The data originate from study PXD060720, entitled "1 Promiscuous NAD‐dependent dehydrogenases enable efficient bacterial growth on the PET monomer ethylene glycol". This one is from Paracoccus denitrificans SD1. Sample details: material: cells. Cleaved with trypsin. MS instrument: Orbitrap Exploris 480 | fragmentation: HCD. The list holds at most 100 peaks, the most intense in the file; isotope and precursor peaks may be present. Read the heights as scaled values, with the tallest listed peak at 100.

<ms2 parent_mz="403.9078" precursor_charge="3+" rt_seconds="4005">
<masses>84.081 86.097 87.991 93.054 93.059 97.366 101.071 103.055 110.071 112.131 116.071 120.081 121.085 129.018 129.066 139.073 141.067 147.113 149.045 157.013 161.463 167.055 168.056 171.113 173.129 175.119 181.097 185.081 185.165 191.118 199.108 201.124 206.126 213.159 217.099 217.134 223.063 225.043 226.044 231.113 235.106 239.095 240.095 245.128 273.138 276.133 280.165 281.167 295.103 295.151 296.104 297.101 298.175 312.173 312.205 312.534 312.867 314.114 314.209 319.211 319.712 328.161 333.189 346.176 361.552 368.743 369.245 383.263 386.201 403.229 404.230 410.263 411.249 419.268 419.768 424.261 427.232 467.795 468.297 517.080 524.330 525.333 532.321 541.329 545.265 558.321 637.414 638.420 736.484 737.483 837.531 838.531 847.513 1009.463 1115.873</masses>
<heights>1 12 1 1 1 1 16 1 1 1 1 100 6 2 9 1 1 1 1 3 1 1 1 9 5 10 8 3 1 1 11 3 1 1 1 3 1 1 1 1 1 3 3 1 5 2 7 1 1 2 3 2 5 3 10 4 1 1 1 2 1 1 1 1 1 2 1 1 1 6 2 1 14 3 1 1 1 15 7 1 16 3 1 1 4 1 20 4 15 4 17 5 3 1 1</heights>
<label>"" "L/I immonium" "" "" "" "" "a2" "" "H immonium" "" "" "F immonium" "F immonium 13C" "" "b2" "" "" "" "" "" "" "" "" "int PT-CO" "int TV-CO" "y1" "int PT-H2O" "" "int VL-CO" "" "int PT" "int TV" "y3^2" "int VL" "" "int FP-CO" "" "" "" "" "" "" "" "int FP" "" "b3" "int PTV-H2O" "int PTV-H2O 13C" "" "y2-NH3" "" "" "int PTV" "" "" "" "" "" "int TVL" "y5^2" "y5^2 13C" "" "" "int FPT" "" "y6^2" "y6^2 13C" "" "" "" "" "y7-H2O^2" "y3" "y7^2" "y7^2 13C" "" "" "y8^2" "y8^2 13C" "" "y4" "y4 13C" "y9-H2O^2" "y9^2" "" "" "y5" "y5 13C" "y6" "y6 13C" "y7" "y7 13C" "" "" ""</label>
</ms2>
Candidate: GAFPTVLLVHR, 0.99
Molecular formula: C57H92N16O13 | Precursor mass error: -1.2 ppm | Matched intensity: 80% | Backbone bonds with an ion: 8 of 10 | Protein: Dual-specificity RNA pseudouridine synthase RluA (Pden_2804, A1B5U4)